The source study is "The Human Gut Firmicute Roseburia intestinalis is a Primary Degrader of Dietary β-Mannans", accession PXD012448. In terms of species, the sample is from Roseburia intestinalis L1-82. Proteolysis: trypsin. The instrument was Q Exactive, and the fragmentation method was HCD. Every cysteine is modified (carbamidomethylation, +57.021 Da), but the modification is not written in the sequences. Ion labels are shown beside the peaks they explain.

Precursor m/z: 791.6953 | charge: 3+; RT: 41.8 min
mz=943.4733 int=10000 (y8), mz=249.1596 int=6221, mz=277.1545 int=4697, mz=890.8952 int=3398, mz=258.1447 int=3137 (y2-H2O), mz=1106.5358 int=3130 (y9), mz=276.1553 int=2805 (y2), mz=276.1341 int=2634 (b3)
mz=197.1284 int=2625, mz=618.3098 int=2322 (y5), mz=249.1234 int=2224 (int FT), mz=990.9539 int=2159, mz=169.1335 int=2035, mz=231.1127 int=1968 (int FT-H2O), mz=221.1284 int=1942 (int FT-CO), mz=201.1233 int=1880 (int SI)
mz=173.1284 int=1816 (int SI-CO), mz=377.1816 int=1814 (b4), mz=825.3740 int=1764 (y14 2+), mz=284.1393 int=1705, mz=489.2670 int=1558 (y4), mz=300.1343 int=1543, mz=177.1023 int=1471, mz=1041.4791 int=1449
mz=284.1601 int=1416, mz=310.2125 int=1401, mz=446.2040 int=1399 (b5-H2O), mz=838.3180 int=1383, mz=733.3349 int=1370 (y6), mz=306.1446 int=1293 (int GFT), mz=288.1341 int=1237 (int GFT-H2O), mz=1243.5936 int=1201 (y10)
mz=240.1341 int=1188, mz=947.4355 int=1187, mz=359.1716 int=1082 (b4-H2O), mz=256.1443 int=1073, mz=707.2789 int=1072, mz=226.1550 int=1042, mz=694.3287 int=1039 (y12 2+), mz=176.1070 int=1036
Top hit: AGFTSIM(+15.99)FDGSHYPIDENVEK, almost certain, 99%
Chemical formula: C105H153N25O36S; Calculated monoisotopic mass: 2372.0631 Da; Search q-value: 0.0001; Neutral mass: 2372.064 Da